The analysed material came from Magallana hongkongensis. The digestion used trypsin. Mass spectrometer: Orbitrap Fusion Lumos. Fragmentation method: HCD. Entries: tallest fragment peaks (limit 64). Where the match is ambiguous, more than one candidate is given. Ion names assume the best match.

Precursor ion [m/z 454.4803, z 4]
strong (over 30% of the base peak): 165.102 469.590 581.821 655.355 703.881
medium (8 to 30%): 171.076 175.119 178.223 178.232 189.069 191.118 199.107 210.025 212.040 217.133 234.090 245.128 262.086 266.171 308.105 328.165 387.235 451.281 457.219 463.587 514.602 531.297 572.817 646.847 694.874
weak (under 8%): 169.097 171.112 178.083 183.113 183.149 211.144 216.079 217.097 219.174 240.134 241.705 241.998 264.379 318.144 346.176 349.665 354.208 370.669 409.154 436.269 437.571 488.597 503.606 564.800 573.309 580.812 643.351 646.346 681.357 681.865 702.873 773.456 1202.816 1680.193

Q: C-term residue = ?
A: That is arginine (R).

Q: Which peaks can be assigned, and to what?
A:
mz,ion
175.119,y1
266.171,y4++
773.456,y6
387.235,y6++
451.281,y7++
531.297,y8++
581.821,y9++
655.355,y10++
703.881,y11++
469.590,y11+++
308.105,b2
409.154,b3
643.351,y5-NH3
572.817,y9-H2O++
573.309,y9-NH3++
646.346,y10-H2O++
646.847,y10-NH3++
694.874,y11-H2O++
171.112,int TP-CO
199.107,int TP
217.133,int PF-CO
234.090,int C(cam)T-CO
245.128,int PF
262.086,int C(cam)T
328.165,int TPF-H2O
346.176,int TPF

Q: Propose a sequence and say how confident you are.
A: FC(cam)TPFTC(cam)KLESLRR [99%]

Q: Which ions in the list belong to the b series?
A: b2 and b3.